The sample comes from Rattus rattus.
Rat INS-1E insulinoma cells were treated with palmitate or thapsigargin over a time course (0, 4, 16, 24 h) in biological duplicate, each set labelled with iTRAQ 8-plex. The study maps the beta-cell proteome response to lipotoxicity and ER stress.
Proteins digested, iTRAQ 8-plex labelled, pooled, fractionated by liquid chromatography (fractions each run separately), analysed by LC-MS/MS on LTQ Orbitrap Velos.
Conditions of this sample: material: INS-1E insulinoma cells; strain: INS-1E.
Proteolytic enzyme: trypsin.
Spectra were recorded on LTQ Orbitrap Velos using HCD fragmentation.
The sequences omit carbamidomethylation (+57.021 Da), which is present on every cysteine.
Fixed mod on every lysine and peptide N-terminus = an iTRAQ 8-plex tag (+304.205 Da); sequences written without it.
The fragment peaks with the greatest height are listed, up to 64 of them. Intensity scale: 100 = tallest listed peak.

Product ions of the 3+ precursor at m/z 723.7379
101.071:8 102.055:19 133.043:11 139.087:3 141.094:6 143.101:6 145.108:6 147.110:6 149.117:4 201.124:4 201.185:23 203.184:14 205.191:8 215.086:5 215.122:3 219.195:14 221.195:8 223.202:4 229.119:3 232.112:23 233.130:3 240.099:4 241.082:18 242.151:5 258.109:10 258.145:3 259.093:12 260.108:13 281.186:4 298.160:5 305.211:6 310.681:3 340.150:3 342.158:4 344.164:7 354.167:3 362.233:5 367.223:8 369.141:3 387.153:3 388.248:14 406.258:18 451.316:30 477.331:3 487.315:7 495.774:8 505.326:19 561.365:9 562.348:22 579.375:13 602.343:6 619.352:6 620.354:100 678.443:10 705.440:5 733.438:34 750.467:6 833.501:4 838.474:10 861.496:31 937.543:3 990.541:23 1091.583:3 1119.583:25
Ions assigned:
451.316 → y1
579.375 → y2
678.443 → y3
838.474 → y4
937.543 → y5
406.258 → b1
505.326 → b2
620.354 → b3
733.438 → b4
861.496 → b5
990.541 → b6
1119.583 → b7
561.365 → y2-H2O
562.348 → y2-NH3
487.315 → b2-H2O
602.343 → b3-H2O
477.331 → a2
705.440 → a4
833.501 → a5
1091.583 → a7
201.124 → DL-CO internal
229.119 → DL internal
232.112 → VC-CO internal
240.099 → QE-H2O internal
241.082 → EE-H2O internal
242.151 → LQ internal
258.109 → QE internal
259.093 → EE internal
260.108 → VC internal
369.141 → QEE-H2O internal
387.153 → QEE internal
101.071 → Imm-Q
102.055 → Imm-E
133.043 → Imm-C(cam)
305.211 → cleaved tag
Putative peptide: TVDLQEELVCVQK
Confidence: secure
Modified residues: only the fixed ones; Monoisotopic mass: 2168.1972 Da; Error: -2.5 ppm; Backbone bonds with an ion: 12 of 12; Stretches of unproven order: none